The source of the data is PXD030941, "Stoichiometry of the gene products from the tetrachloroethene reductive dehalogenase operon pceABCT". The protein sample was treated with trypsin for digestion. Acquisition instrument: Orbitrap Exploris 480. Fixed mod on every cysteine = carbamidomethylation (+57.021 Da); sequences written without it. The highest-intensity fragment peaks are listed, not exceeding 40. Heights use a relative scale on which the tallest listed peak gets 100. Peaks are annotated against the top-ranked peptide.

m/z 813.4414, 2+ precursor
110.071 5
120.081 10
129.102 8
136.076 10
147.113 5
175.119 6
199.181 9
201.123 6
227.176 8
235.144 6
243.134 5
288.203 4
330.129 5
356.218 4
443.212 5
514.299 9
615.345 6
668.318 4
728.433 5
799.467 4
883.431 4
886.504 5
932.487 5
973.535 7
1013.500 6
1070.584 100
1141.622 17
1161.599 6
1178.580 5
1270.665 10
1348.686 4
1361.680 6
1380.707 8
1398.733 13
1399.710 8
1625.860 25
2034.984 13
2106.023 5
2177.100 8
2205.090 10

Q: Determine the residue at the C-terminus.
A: That is arginine (R).

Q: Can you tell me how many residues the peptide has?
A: Residue count: 15.

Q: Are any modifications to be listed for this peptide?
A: No, none.

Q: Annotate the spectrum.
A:
  175.12 y1
  199.18 a2
  227.18 b2
  243.13 internal LE
  288.20 y2
  330.13 internal EEA
  356.22 b3
  443.21 internal LEEA
  514.30 y4
  615.35 y5
  728.43 y6
  799.47 y7
  886.50 y8
  973.54 y9
  1070.58 y10
  1141.62 y11
  1270.67 y12
  1399.71 y13

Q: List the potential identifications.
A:
* LLEEAPSSALTPELR: near certain, 99%

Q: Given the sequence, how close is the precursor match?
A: Calculated m/z: 813.4409; error: +0.6 ppm.

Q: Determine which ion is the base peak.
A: The ion at m/z 1070.584 is y10, corresponding to the last 10 residues (PSSALTPELR), charge 1+.

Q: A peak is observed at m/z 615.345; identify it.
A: At m/z 615.345: y5, corresponding to the last 5 residues (TPELR), charge 1+.

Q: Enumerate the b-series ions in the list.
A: b2 and b3.